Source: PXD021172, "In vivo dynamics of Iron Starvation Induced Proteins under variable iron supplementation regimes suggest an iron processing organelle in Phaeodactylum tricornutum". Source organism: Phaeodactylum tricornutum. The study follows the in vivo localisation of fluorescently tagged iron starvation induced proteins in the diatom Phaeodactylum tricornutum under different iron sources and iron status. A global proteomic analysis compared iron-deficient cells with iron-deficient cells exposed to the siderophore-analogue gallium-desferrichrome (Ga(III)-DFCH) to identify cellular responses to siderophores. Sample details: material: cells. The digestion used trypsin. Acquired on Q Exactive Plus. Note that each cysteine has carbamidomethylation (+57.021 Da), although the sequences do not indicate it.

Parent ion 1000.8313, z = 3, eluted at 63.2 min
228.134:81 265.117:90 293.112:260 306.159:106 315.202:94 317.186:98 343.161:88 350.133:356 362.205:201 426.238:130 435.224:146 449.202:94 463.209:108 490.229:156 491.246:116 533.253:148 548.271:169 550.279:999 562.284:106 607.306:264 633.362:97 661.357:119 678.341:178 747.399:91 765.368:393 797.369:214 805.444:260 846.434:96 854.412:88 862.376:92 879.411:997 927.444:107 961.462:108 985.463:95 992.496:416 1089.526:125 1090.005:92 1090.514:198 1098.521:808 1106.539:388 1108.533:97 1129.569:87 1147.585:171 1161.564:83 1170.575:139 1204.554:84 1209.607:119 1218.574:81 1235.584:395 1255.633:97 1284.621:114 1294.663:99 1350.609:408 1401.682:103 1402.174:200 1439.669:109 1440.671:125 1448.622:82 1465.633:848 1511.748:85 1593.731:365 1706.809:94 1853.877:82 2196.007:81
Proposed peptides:
1. VVYEGLKGGLDFLKDDENINSQPFM[Oxidation]R | tentative
Ions assigned:
| m/z | ion |
|---|---|
| 1106.539 | y19^2 |
| 1170.575 | y20^2 +K |
| 1255.633 | y22^2 +GL |
| 1401.682 | y24^2 +YE |
| 362.205 | b3 +VVY |
| 491.246 | b4 +E |
| 548.271 | b5 +G |
| 661.357 | b6 +L |
| 1161.564 | y20-H2O^2 |
| 1218.574 | y21-NH3^2 |
| 1209.607 | b22-NH3^2 |
| 633.362 | a6 |
| 1402.174 | y24^2 isotope |